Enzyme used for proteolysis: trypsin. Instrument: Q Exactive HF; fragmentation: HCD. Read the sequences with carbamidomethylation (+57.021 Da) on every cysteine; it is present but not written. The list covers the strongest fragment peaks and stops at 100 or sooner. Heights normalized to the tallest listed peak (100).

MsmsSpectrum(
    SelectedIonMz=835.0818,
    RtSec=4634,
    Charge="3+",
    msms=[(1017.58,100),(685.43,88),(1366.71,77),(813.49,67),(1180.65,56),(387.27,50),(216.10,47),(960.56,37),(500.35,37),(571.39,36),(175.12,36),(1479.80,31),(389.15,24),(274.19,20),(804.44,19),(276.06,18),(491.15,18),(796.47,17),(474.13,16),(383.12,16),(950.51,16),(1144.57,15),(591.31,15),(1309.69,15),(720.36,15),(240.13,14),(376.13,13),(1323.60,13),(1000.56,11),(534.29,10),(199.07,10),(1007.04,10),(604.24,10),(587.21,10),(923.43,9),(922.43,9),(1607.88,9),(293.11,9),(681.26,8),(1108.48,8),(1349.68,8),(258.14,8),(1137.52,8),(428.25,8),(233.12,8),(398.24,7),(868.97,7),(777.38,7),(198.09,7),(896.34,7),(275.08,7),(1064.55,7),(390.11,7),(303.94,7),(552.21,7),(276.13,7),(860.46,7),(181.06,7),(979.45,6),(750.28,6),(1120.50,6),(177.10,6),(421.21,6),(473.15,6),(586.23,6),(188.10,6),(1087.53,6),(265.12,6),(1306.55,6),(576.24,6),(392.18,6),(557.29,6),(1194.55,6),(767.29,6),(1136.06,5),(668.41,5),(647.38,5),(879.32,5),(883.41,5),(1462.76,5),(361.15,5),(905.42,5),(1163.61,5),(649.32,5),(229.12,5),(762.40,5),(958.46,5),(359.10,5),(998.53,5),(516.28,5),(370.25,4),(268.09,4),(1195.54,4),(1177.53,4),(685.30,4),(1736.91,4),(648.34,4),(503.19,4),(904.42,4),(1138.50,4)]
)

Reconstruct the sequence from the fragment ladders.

The neutral mass calculated from the precursor m/z 835.0818 and charge 3+ is 2502.224 Da.

The y ions, taken from the C-terminus, build up from water plus a proton (19.018):
y1 175.12: +156.10 = R
y2 274.19: +99.07 = V
y3 387.27: +113.08 = L/I
y4 500.35: +113.08 = L/I
y5 571.39: +71.04 = A
y6 685.43: +114.04 = N
y7 813.49: +128.06 = Q
y8 960.56: +147.07 = F
y9 1017.58: +57.02 = G
y10 1180.65: +163.07 = Y
y11 1309.69: +129.04 = E
y12 1366.71: +57.02 = G
y13 1479.80: +113.09 = L/I
y14 1607.88: +128.08 = K
y15 1736.91: +129.03 = E
MH+ exceeds the last y ion by 766.32, corresponding to residues not identified by this step

b series from the N-terminal end, starting value H+ (1.007):
b2 216.10: +215.09 = a gap that fits N + T, or Q + S (order open)
b3 376.13: +160.03 = C(+57.02)
b4 491.15: +115.02 = D
b5 604.24: +113.09 = L/I
b7 896.34: +292.10 = a gap that fits E + Y (order open)
b9 1137.52: +241.18 = a gap that fits K + L/I (order open)
b10 1194.55: +57.03 = G
b11 1323.60: +129.05 = E

The complement of y 1736.91 lies 163.09 from b 604.24: Y

These steps get as far as {215.09}CDLYEKLGEYGFQNALLVR, leaving the gaps open. I and L are not distinguished.

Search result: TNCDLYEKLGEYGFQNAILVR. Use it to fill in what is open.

215.09 = TN (calculated 215.091)
Peptide mass: 2502.221 Da (calculated).

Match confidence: secure
What each peak is: 175.12 is y(1), 188.10 is a(2), 198.09 is b(2)-H2O, 199.07 is b(2)-NH3, 216.10 is b(2), 229.12 is int. DL, 240.13 is int. EK-H2O, 258.14 is int. EK, 265.12 is int. YE-CO, 274.19 is y(2), 275.08 is int. NC, 276.06 is int. CD, 276.13 is int. FQ, 293.11 is int. YE, 359.10 is b(3)-NH3, 370.25 is y(3)-NH3, 376.13 is b(3), 387.27 is y(3), 389.15 is int. CDL, 390.11 is int. NCD, 392.18 is int. DLY, 421.21 is int. YEK, 428.25 is int. EKLG, 473.15 is b(4)-H2O, 474.13 is b(4)-NH3, 491.15 is b(4), 500.35 is y(4), 503.19 is int. NCDL, 534.29 is int. LYEK, 552.21 is int. CDLY, 571.39 is y(5), 576.24 is a(5), 586.23 is b(5)-H2O, 587.21 is b(5)-NH3, 604.24 is b(5), 668.41 is y(6)-NH3, 685.43 is y(6), 750.28 is b(6)-NH3, 796.47 is y(7)-NH3, 804.44 is y(14)++, 813.49 is y(7), 860.46 is y(15)-NH3++, 868.97 is y(15)++, 879.32 is b(7)-NH3, 896.34 is b(7), 950.51 is y(16)++, 960.56 is y(8), 998.53 is y(17)-NH3++, 1000.56 is y(9)-NH3, 1007.04 is y(17)++, 1017.58 is y(9), 1064.55 is y(18)++, 1120.50 is b(9)-NH3, 1136.06 is y(19)-NH3++, 1137.52 is b(9), 1144.57 is y(19)++, 1163.61 is y(10)-NH3, 1177.53 is b(10)-NH3, 1180.65 is y(10), 1194.55 is b(10), 1306.55 is b(11)-NH3, 1309.69 is y(11), 1323.60 is b(11), 1349.68 is y(12)-NH3, 1366.71 is y(12), 1462.76 is y(13)-NH3, 1479.80 is y(13), 1607.88 is y(14), 1736.91 is y(15)